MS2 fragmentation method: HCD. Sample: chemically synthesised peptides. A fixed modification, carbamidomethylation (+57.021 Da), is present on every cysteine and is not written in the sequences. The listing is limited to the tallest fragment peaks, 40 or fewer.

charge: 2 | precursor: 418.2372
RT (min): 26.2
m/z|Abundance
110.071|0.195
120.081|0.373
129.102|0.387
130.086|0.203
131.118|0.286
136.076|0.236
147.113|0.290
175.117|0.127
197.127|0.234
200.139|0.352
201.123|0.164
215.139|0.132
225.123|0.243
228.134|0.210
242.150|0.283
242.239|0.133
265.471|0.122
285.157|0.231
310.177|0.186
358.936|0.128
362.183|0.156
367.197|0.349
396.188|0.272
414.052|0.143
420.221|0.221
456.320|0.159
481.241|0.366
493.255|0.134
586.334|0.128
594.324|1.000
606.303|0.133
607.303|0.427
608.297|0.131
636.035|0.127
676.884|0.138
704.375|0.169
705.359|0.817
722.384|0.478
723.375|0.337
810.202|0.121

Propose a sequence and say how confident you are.
  IQLNGYK (confidence 99%)

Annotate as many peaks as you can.
y5+ 594.324 | y6-NH3+ 705.359 | y6+ 722.384 | y1-H2O+ 129.102 | y4+ 481.241 | internal LN-CO 200.139 | y3+ 367.197 | y1+ 147.113 | b2+ 242.150 | b2-NH3+ 225.123 | immonium Y 136.076 | internal LNG 285.157 | internal LN 228.134 | y1-NH3+ 130.086 | y2+ 310.177

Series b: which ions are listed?
b2.

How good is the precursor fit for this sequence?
-0.1 ppm, based on a calculated m/z of 418.2373.

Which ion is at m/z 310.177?
What appears at m/z 310.177 is y2+, namely the last 2 residues (YK), charge 1+.

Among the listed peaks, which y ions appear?
y1, y2, y3, y4, y5 and y6.